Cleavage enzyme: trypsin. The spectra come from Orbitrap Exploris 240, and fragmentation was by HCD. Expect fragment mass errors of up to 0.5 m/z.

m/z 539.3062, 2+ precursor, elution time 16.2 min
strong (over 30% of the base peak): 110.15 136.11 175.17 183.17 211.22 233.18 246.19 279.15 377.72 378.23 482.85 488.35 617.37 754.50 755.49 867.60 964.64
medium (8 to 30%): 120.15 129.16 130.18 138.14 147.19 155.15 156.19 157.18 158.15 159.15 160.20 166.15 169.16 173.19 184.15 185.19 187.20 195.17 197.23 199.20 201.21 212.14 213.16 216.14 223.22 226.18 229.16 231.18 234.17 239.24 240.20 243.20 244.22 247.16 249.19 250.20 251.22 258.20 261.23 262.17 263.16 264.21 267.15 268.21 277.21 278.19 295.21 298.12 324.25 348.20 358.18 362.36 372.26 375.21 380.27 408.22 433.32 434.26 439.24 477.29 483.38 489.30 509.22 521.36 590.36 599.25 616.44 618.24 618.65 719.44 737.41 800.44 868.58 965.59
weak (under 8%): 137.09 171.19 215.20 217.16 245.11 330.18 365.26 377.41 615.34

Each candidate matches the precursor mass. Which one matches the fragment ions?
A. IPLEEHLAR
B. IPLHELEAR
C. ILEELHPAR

Option B: IPLHELEAR.

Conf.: 99%
Peaks accounted for:
m/z 754.50: y6
m/z 617.37: y5
m/z 377.72: y6^2
m/z 110.15: immonium H
m/z 183.17: a2
m/z 246.19: y2
m/z 867.60: y7
m/z 211.22: b2
m/z 488.35: y4
m/z 175.17: y1
m/z 482.85: y8^2
m/z 755.49: y6 iso1
m/z 964.64: y8
m/z 868.58: y7 iso1
m/z 965.59: y8 iso1
m/z 489.30: y4 iso1
m/z 434.26: y7^2
m/z 157.18: y1-18
m/z 229.16: y2-17
m/z 375.21: y3
m/z 618.24: y5 iso1
m/z 590.36: b5
m/z 737.41: y6-17
m/z 324.25: b3